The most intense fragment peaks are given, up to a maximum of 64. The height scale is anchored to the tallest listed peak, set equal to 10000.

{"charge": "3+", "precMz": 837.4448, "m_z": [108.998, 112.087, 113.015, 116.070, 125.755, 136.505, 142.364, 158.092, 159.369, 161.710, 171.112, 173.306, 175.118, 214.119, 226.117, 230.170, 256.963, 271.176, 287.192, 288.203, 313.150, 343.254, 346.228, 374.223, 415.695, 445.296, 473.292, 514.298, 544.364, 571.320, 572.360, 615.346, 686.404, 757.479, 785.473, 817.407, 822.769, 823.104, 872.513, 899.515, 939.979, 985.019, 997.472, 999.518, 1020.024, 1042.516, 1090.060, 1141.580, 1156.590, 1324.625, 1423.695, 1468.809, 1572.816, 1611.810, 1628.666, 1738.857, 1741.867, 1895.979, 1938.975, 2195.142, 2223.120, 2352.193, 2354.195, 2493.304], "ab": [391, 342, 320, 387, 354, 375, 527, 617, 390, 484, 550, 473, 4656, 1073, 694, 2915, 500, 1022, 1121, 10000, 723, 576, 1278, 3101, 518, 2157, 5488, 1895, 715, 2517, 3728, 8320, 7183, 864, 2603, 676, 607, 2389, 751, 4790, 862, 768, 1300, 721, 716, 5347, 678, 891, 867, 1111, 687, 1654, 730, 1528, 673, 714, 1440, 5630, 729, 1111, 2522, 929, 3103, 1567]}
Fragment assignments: immonium R-NH3 = 112.09, y1-NH3+ = 158.09, y1+ = 175.12, internal-VN = 214.12, internal-PQ = 226.12, cleaved tag = 230.17, y2-NH3+ = 271.18, b1+ = 287.19, y2+ = 288.20, internal-NPT = 313.15, a2+ = 346.23, b2+ = 374.22, a3+ = 445.30, b3+ = 473.29, y4+ = 514.30, a4+ = 544.36, b4+ = 572.36, y5+ = 615.35, b5+ = 686.40, a6+ = 757.48, b6+ = 785.47, y7+ = 817.41, b7+ = 899.52, b16-NH3++ = 939.98, y9+ = 1042.52, b12+ = 1468.81, y14+ = 1611.81, b16+ = 1895.98, y17+ = 1938.98, b19+ = 2223.12
First choice: (tmt)-GSVVNVNPTNTRPQSDTPEIR
Match confidence: 0.99
PTMs: a TMT 6/10/11-plex tag on the N-terminus
Theoretical neutral mass: 2509.3088 Da
Mass error: +1.5 ppm
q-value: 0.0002
Organism: Canis lupus
Neutral mass: 2509.313 Da

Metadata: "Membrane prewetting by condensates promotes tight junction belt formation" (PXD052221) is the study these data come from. The analysed material came from Canis lupus familiaris. Experimental condition: strain: MDCK-II. Proteins were digested with trypsin. The peptides were measured on Orbitrap Fusion Lumos.